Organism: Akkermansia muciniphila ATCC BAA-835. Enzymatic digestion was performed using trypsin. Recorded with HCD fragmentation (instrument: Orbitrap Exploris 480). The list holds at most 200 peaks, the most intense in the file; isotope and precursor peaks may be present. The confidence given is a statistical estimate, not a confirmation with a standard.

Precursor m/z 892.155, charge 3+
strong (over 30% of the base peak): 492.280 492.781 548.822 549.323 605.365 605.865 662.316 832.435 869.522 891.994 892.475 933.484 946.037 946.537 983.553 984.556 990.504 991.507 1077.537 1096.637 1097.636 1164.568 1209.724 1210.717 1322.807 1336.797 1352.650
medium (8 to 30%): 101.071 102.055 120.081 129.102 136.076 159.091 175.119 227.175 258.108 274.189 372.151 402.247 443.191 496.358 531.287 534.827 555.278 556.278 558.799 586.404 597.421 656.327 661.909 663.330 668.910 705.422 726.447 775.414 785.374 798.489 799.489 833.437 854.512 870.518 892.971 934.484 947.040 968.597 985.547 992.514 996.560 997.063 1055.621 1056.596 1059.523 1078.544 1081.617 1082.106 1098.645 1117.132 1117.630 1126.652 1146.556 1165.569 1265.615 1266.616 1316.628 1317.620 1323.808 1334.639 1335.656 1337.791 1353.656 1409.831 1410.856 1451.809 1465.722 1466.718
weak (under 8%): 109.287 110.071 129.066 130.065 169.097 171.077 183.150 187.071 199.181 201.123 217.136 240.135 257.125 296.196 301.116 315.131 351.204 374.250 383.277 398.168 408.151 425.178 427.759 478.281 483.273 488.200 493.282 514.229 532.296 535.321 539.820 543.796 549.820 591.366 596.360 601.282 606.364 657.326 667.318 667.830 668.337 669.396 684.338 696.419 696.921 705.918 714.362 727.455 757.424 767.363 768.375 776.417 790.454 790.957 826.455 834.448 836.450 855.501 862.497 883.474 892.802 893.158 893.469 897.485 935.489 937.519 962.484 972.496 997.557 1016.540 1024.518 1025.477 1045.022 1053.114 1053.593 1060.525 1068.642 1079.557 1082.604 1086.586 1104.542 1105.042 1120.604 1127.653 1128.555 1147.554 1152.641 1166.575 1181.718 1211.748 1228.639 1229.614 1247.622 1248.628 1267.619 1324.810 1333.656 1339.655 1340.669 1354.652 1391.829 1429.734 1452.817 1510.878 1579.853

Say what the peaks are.
m/z 175.119: y1 +R
m/z 274.189: y2 +V
m/z 402.247: y4 +GA
m/z 531.287: y5 +E
m/z 775.414: y7 +LM
m/z 832.435: y8 +G
m/z 933.484: y9 +T
m/z 990.504: y10 +G
m/z 1077.537: y11 +S
m/z 1164.568: y12 +S
m/z 1265.615: y13 +T
m/z 1352.650: y14 +S
m/z 1465.722: y15 +L
m/z 383.277: b3 +RIL
m/z 496.358: b4 +L
m/z 726.447: b6 +TE
m/z 854.512: b7 +Q
m/z 427.759: b7++
m/z 983.553: b8 +E
m/z 492.280: b8++
m/z 1096.637: b9 +I
m/z 548.822: b9++
m/z 1209.724: b10 +L
m/z 605.365: b10++
m/z 1322.807: b11 +L
m/z 661.909: b11++
m/z 1409.831: b12 +S
m/z 705.422: b12++
m/z 1510.878: b13 +T
m/z 972.496: y10-H2O
m/z 1059.523: y11-H2O
m/z 1146.556: y12-H2O
m/z 1334.639: y14-H2O
m/z 483.273: b8-H2O++
m/z 539.820: b9-H2O++
m/z 596.360: b10-H2O++
m/z 1391.829: b12-H2O
m/z 696.419: b12-H2O++
m/z 790.454: b14-H2O++
m/z 1068.642: a9
m/z 129.066: int GA
m/z 187.071: int EG
m/z 199.181: int IL-CO
m/z 201.123: int LS
m/z 227.175: int IL
m/z 258.108: int EQ
m/z 488.200: int TEQE
m/z 101.071: Imm-Q
m/z 102.055: Imm-E
m/z 492.781: b8++ iso1
m/z 493.282: b8++ iso2
m/z 549.323: b9++ iso1
m/z 549.820: b9++ iso2
m/z 605.865: b10++ iso1
m/z 606.364: b10++ iso2
m/z 696.921: b12-H2O++ iso1
m/z 705.918: b12++ iso1
m/z 727.455: b6 iso1
m/z 776.417: y7 iso1
m/z 790.957: b14-H2O++ iso1
m/z 833.437: y8 iso1
m/z 934.484: y9 iso1
m/z 935.489: y9 iso2
m/z 984.556: b8 iso1
m/z 991.507: y10 iso1
m/z 992.514: y10 iso2
m/z 1060.525: y11-H2O iso1
m/z 1078.544: y11 iso1
m/z 1079.557: y11 iso2
m/z 1097.636: b9 iso1
m/z 1098.645: b9 iso2
m/z 1147.554: y12-H2O iso1
m/z 1165.569: y12 iso1
m/z 1166.575: y12 iso2
m/z 1210.717: b10 iso1
m/z 1266.616: y13 iso1
m/z 1267.619: y13 iso2
m/z 1323.808: b11 iso1
m/z 1324.810: b11 iso2
m/z 1353.656: y14 iso1
m/z 1354.652: y14 iso2
m/z 1466.718: y15 iso1

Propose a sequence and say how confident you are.
1. RILLTEQEILLSTSSGTGLMEGAVR	99%

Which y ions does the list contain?
y1, y2, y4, y5, y7, y8, y9, y10, y11, y12, y13, y14 and y15.